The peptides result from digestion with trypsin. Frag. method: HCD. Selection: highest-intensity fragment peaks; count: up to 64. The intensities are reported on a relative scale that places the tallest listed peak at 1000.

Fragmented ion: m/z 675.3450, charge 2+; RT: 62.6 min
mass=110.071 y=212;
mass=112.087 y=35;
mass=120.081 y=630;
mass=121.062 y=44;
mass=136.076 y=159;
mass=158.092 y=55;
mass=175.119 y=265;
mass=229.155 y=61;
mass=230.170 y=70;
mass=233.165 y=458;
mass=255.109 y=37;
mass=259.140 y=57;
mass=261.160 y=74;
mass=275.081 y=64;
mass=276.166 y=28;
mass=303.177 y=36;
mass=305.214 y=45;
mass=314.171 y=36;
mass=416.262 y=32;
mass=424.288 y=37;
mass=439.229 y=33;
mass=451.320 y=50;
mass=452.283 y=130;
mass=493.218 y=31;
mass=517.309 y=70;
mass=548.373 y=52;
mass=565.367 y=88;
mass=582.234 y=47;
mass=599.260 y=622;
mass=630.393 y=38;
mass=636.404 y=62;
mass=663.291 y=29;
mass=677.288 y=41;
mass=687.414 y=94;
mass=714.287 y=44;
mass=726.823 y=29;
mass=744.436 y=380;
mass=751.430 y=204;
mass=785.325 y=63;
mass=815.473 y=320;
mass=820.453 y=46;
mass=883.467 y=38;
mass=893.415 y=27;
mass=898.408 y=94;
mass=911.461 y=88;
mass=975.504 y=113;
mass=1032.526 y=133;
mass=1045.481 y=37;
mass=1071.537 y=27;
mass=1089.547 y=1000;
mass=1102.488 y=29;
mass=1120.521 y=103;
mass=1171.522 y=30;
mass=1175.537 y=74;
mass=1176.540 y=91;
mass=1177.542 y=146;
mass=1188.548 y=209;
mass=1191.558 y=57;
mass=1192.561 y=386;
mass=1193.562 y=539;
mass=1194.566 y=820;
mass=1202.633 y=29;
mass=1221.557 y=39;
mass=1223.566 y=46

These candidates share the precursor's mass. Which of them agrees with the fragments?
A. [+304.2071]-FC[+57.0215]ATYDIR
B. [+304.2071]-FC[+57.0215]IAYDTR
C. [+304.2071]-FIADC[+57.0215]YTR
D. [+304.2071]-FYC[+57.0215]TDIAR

Answer: C
A count of matched b and y ions gives 3 for A, 4 for B, 12 for C and 3 for D.

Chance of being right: 0.99
Identified fragments: imm R-NH3 112.087, imm F 120.081, imm Y 136.076, y1-NH3 158.092, y1 175.119, y2-NH3 259.140, y2 276.166, cleaved tag 305.214, a1 424.288, y3 439.229, b1 452.283, b2 565.367, y4-NH3 582.234, y4 599.260, b3 636.404, y5 714.287, b4 751.430, y6 785.325, a5 883.467, y7 898.408, b5 911.461